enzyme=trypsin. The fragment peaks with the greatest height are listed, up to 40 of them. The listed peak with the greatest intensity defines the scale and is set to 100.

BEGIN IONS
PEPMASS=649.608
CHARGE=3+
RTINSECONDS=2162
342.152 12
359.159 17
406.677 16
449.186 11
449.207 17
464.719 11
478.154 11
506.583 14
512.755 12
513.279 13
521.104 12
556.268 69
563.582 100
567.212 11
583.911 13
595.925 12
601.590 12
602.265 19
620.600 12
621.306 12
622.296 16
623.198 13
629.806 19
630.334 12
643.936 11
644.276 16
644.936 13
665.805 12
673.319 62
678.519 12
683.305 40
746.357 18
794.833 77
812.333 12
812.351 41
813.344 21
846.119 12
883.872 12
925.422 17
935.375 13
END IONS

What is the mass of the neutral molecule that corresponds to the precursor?
The value is 1945.802 Da, the product of (m/z − 1.00728) and 3.

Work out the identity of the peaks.
342.152 (y6 2+) | 359.159 (b4) | 406.677 (y7 2+) | 449.186 (y4) | 512.755 (y9 2+) | 556.268 (y10 2+) | 601.590 (y15 3+) | 620.600 (y16 3+) | 629.806 (y11 2+) | 643.936 (precursor-NH3 3+) | 673.319 (y12 2+) | 683.305 (y6) | 794.833 (y13 2+) | 812.351 (y7) | 925.422 (y8)

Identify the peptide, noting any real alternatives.
SGDVY[+79.9663]SFSVLEPHGC[+57.0215]GR (prob. 0.98)